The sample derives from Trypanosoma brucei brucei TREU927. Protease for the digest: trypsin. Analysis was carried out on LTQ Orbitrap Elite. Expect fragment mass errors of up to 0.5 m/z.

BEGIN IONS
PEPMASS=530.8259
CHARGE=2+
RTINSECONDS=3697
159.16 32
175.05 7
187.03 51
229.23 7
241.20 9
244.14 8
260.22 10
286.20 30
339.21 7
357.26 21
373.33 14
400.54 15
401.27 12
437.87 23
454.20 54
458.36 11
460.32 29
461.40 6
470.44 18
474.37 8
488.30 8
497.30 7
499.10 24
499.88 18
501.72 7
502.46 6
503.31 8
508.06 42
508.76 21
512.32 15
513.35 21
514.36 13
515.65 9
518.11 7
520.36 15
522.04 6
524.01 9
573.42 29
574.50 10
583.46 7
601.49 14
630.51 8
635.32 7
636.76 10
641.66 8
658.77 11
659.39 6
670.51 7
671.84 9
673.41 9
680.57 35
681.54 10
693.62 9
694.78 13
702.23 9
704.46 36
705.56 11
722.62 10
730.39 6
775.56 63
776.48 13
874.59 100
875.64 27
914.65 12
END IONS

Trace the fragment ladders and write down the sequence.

The precursor, m/z 530.8259 with charge state 2+, has neutral mass 1059.637 Da.

Start at 19.018 (water plus a proton) and follow the y series from the C-terminus:
y2 260.22: +241.20 = perhaps K/Q + L/I (order unknown)
y3 373.33: +113.11 = L/I
y4 460.32: +86.99 = S
y5 573.42: +113.10 = L/I
y6 704.46: +131.04 = M
y7 775.56: +71.10 = A
y8 874.59: +99.03 = V
What remains between the final y ion and the whole peptide (MH+)? 186.05 = perhaps W, or A + D, or E + G, or S + V (order unknown)

b series from the N-terminal end, starting value H+ (1.007):
b(n) 187.03: +186.02 = perhaps W, or A + D, or E + G, or S + V (order unknown)
b(n) 286.20: +99.17 = V
b(n) 357.26: +71.06 = A
b(n) 488.30: +131.04 = M
b(n) 601.49: +113.19 = L/I
b(n) 914.65: +313.16 = an unread stretch
The whole peptide (MH+ - H2O) lies 127.98 above the last b ion, matching K/Q

b 914.65 plus y 260.22 differs from the neutral mass plus two protons by 113.22 = L/I

So far the sequence reads <gap 186.02>VAMLSLL(K/Q), with masses in place of the unread parts. Read L as L or I.

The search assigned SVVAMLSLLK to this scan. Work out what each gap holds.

SV weighs 186.100, for the gap of 186.02.
Whole peptide: calculated 1059.636 Da, measured 1059.637.

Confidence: almost certain, 99%
Peak annotations:
ion	m/z
y2	260.22
y3	373.33
y4	460.32
y5	573.42
y6	704.46
y7	775.56
y8	874.59
y8(2+)	437.87
b2	187.03
b3	286.20
b4	357.26
b5	488.30
b6	601.49
b9	914.65
b4-H2O	339.21
b6-H2O	583.46
b7-H2O	670.51
a2	159.16
parent-H2O(2+)	522.04
y4 isotope	461.40
y5 isotope	574.50
y6 isotope	705.56
y7 isotope	776.48
y8 isotope	875.64